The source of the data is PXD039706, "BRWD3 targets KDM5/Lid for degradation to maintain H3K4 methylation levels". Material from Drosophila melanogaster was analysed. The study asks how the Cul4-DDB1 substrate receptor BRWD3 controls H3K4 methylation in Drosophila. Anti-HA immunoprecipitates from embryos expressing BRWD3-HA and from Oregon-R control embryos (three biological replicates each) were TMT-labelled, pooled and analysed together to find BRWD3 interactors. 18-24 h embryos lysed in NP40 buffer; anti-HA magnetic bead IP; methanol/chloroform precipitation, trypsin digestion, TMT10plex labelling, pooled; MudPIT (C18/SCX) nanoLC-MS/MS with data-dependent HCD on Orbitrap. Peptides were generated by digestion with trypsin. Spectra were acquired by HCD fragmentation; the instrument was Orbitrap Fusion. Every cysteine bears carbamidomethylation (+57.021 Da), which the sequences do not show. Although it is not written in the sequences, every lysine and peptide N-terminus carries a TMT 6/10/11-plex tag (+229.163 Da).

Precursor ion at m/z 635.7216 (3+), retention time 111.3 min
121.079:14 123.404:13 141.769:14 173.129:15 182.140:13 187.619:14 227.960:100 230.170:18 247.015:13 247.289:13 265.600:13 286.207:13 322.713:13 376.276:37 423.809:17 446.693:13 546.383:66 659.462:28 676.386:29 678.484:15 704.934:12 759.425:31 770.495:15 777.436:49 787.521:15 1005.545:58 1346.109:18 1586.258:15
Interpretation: GFLETVELQIGLK [0.99]
Modifications: only the fixed ones
Cleavages seen: 7 of 12
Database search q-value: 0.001
Species: Drosophila melanogaster
Precursor neutral mass: 1904.143 Da
Residues whose order the peaks leave open: G1-E4, V6-E7, G11-L12
Interpreted peaks: 376.276 -> y_1; 546.383 -> y_3; 659.462 -> y_4; 787.521 -> y_5; 676.386 -> b_4; 777.436 -> b_5; 1005.545 -> b_7; 770.495 -> y_5-17; 759.425 -> b_5-18; 230.170 -> tag ion